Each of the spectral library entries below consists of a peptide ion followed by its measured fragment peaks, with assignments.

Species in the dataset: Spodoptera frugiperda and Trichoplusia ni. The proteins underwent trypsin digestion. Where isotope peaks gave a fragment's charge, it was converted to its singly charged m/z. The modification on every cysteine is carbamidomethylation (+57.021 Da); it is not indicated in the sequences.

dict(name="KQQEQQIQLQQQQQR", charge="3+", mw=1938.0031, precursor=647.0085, peak_mz=np.array([125.943, 126.200, 147.392, 147.417, 147.432, 152.313, 154.953, 175.118, 178.234, 248.236, 257.125, 281.902, 310.182, 311.869, 371.239, 502.667, 559.290, 589.328, 687.354, 753.360, 770.383, 815.412, 883.461, 895.516, 928.500, 1011.517, 1039.532, 1056.551, 1067.452, 1195.654, 1803.309]), abundance=np.array([45, 53, 274, 289, 55, 56, 58, 98, 235, 65, 82, 72, 65, 80, 76, 72, 152, 114, 384, 88, 270, 538, 129, 82, 488, 99, 129, 125, 79, 1000, 86]), assignment=["", "", "", "", "", "", "", "y1", "", "", "internal QQ", "", "", "", "", "", "y4", "", "y5", "b6-NH3", "b6", "y6", "b7", "", "y7", "b8", "y8-NH3", "y8", "", "", ""])
ID confidence: 0.99